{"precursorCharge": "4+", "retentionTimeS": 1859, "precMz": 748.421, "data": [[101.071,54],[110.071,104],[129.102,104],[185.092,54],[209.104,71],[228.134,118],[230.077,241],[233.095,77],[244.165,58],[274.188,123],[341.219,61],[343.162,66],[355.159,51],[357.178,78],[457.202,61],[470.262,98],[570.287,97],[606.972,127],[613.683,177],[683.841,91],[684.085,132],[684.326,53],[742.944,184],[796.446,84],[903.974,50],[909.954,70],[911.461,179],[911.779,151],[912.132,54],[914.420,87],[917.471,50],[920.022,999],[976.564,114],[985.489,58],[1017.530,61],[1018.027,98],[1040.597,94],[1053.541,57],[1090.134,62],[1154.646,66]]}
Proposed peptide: DNLNLIEVQIPAADPAKREETKAILTK - 90%
Modified residues: none
Molecular formula: C131H224N36O43
Monoisotopic mass: 2989.6448 Da
Explained intensity: 59%
Bonds covered: 10 of 26
Observed mass: 2989.655 Da
Order taken from the database: D1-N2, P11-D14, P15-K27
Peak identities:
- 742.944: y13²⁺
- 920.022: y17²⁺
- 613.683: y17³⁺
- 976.564: y18²⁺
- 1040.597: y19²⁺
- 1090.134: y20²⁺
- 1154.646: y21²⁺
- 230.077: b2
- 343.162: b3
- 457.202: b4
- 570.287: b5
- 129.102: y1-H2O
- 228.134: int(NL)
- 341.219: int(LNL)
- 355.159: int(PAAD)
- 357.178: int(EVQ)
- 470.262: int(NLIE)
- 101.071: imm(Q)

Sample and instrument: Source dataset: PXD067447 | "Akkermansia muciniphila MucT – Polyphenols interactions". Taxon: Akkermansia muciniphila ATCC BAA-835. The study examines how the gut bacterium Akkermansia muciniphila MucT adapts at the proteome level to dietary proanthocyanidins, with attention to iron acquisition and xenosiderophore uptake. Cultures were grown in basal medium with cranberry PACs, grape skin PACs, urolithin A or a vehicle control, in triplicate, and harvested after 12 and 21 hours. Sample details: strain: MucT (ATCC BAA-835); material: cells; medium: basal medium; treatment: vehicle control; time: 12 h. Enzyme: trypsin. Mass spectrometer: Orbitrap Exploris 480. Fragmentation method: HCD.